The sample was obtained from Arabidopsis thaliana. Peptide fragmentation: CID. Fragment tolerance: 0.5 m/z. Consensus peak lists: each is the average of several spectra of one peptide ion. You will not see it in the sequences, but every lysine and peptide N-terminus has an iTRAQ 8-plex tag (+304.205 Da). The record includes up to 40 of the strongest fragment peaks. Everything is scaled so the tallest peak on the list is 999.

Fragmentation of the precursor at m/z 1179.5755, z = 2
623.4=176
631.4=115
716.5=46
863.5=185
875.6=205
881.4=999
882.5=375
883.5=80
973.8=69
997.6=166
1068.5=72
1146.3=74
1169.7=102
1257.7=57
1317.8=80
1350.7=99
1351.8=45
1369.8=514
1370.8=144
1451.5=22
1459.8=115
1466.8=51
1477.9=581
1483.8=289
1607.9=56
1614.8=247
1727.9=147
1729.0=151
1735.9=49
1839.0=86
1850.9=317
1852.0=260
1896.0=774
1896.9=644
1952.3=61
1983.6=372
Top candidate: ASPALMDLSTADEEDLYGR
Conf.: good, 90%
Formula: C93[13C]7H160N25[15N]O37S
Theoretical neutral mass: 2357.1364 Da
Share of listed intensity explained: 75%
Organism: Arabidopsis thaliana
Order not fixed by the main ion series: A1-S2, P3-A4, D7-D12, L16-R19
Fragment ions:
ion	m/z
y5	623.4
y7	881.4
y13	1483.8
y14	1614.8
y15	1727.9
y17	1896.0
b4	631.4
b6	875.6
b12	1477.9
b14	1735.9
b15	1850.9
y7-H2O	863.5
y12-H2O	1350.7
y13-NH3	1466.8
b12-H2O	1459.8
a5	716.5
y7 iso1	882.5
y12-H2O iso1	1351.8
y15 iso1	1729.0
b15 iso1	1852.0
y17 iso1	1896.9